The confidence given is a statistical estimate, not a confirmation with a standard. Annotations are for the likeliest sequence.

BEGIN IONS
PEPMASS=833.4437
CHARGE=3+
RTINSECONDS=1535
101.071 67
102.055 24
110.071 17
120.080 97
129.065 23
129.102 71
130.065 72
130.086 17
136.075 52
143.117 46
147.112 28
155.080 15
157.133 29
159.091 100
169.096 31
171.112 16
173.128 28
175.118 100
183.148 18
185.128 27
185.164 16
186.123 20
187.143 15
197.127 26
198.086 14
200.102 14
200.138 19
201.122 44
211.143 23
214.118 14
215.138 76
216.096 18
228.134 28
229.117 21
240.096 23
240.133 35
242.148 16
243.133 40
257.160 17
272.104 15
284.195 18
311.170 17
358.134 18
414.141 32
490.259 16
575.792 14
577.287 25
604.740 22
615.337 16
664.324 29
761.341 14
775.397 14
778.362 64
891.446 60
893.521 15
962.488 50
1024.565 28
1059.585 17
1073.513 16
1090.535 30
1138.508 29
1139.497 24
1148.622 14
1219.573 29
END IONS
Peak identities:
- 175.12: y1 +R
- 490.26: y4 +SID
- 577.29: y5 +S
- 664.32: y6 +S
- 778.36: y7 +N
- 891.45: y8 +L
- 962.49: y9 +A
- 1090.54: y10 +Q
- 1219.57: y11 +E
- 243.13: b2 +EI
- 761.34: y7-NH3
- 1073.51: y10-NH3
- 1148.62: b11-H2O
- 102.06: a1
- 215.14: a2
- 242.15: int(IAG)
- 257.16: int(AGK)
- 101.07: imm Q
- 159.09: imm W
Candidate: EIAGKPLIAWSIEQALNSSSIDR - strong
Elemental formula: C110H180N30O36
Explained intensity: 40%
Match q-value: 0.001
Measured neutral mass: 2497.309 Da
Order not fixed by the main ion series: E1-I2, A3-I12, S20-D22

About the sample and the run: The digestion used trypsin. The mass spectrometer used was Q Exactive HF, with HCD as the fragmentation method.